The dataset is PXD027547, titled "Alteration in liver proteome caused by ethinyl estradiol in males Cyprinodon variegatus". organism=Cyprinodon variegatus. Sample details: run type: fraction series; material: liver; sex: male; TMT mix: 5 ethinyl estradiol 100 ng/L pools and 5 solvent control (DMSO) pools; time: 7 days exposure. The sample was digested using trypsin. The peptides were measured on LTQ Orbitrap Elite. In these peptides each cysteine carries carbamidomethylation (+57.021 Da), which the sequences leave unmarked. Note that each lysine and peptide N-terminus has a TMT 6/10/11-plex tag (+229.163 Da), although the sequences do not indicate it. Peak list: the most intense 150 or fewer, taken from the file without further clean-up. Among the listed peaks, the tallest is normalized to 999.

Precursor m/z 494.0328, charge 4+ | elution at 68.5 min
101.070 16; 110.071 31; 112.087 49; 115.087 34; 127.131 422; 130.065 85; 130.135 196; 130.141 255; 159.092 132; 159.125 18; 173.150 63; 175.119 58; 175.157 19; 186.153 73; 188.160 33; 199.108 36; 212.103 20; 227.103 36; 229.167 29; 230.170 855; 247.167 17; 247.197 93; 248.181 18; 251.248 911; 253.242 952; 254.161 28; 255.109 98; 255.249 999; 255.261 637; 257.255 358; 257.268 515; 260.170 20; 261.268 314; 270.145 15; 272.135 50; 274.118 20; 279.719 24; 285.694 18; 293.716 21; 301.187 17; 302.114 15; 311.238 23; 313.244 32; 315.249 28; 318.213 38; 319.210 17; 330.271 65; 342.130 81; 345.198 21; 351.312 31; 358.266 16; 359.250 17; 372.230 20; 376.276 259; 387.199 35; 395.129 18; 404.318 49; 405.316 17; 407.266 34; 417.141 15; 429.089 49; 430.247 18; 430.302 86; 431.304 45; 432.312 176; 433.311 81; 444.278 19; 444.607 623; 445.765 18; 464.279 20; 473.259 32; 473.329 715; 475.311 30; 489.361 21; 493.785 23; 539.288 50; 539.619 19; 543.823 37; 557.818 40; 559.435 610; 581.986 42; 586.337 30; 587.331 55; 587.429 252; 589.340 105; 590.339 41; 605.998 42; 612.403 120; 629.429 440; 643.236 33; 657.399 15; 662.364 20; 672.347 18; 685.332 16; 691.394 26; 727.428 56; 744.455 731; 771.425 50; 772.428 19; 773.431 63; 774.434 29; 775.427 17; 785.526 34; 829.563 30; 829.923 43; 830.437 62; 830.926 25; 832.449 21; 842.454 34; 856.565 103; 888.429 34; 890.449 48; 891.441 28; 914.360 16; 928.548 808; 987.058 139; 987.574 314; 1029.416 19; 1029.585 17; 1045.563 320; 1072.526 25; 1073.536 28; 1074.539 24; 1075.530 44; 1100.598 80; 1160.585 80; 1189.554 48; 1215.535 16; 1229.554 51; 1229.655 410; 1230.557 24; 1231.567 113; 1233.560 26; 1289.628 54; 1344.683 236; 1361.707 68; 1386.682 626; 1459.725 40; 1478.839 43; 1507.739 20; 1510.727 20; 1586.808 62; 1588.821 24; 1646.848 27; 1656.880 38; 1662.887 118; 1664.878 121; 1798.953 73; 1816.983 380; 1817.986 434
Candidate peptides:
- KPEDWDDRPK (confidence 99%)
Modified residues: only the fixed ones | Formula: C80[13C]12H144N19[15N]3O25 | Monoisotopic mass: 1972.0987 Da | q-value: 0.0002 | Protein match: Calreticulin (A0A3Q2G0E5) | Protein's organism: Cyprinodon variegatus | Measured neutral mass: 1972.102 Da | Order taken from the database: none
Explained peaks:
112.087: immonium R-NH3
127.131: reporter ion
130.135: reporter ion
130.141: reporter ion
159.092: immonium W
230.170: cleaved tag
342.130: int(PED)
358.266: y1-H2O
359.250: y1-NH3
376.276: y1
407.266: b3(2+)
417.141: int(DWD)
430.247: y5(2+)
473.329: y2
557.818: b5(2+)
559.435: a1
587.429: b1
612.403: y3-NH3
629.429: y3
643.236: int(PEDWD)
685.332: y9-NH3(2+)
727.428: y4-NH3
744.455: y4
785.526: a3
842.454: y5-NH3
928.548: b4
987.058: p(2+)
1045.563: y6
1160.585: y7
1229.655: b6
1289.628: y8
1344.683: b7
1386.682: y9